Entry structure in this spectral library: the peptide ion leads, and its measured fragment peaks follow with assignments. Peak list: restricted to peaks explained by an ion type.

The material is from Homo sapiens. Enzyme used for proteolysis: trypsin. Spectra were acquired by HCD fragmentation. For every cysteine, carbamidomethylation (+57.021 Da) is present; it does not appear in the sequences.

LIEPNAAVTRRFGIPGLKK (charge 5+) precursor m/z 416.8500
129.102, 64 [y(1)-H2O];
130.086, 21 [y(1)-NH3];
147.113, 31 [y(1)];
199.180, 100 [a(2)];
227.175, 25 [b(2)];
271.686, 24 [y(5)++];
275.207, 9 [y(2)];
445.312, 13 [y(4)];
457.956, 9 [y(12)+++];
458.293, 9 [y(12)+++ 13C];
481.635, 25 [y(13)+++];
505.314, 39 [y(14)+++];
542.365, 18 [y(5)];
543.327, 60 [y(15)+++];
543.663, 77 [y(15)+++ 13C];
575.680, 74 [y(16)+++];
576.014, 91 [y(16)+++ 13C];
618.694, 8 [y(17)+++];
619.028, 11 [y(17)+++ 13C]
Assignment confidence: 90%

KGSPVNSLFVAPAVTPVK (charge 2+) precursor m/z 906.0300
129.103, 34 [y(1)-H2O];
130.087, 21 [y(1)-NH3];
147.113, 38 [y(1)];
169.097, 8 [b(2)-NH3];
169.134, 24 [internal PV-CO];
171.114, 6 [internal VA];
197.129, 24 [internal PV];
199.109, 5 [internal TP];
240.136, 5 [internal APA];
242.113, 6 [internal GSP];
246.182, 11 [y(2)];
273.158, 6 [b(3)];
311.171, 9 [internal PVN];
343.234, 100 [y(3)];
426.265, 5 [y(4)-H2O];
444.282, 35 [y(4)];
711.443, 24 [y(7)];
782.474, 24 [y(8)];
881.551, 11 [y(9)];
1028.612, 25 [y(10)];
1029.587, 24 [b(10)];
1100.623, 40 [b(11)];
1367.755, 8 [b(14)]
Assignment confidence: 99%